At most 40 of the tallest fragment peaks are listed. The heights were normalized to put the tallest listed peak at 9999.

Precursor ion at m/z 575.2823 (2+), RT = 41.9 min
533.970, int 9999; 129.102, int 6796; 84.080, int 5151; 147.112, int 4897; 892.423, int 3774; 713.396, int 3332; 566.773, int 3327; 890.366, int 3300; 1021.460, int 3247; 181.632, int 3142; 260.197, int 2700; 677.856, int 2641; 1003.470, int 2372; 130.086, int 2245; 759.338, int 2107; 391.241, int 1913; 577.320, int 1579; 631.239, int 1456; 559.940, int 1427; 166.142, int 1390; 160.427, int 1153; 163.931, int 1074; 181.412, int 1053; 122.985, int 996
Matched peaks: 147.11 y1+ +K | 260.20 y2+ +L | 391.24 y3+ +M | 577.32 y4+ +W | 892.42 y7+ +EAD | 1021.46 y8+ +E | 759.34 b6+ | 890.37 b7+ +M | 1003.47 b8+ +L | 129.10 y1-H2O+ | 130.09 y1-NH3+ | 566.77 prec-NH3++ | 84.08 imm(K-NH3)
Proposed peptides:
1. KEEADWMLK (99%)
Modified residues: none
Calculated mass: 1148.5536 Da
Precursor error: -3.1 ppm
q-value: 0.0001
Order not fixed by the main ion series: E3-D5

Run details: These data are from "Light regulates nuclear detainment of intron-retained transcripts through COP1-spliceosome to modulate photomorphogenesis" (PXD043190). The sample material stems from Arabidopsis thaliana. Sample conditions: genotype: DCS2 overexpression (YFP tag); treatment: immunoprecipitation bait DCS2 (YFP tag). Digestion of the proteins employed trypsin. Fragmentation: HCD; instrument: Orbitrap Fusion.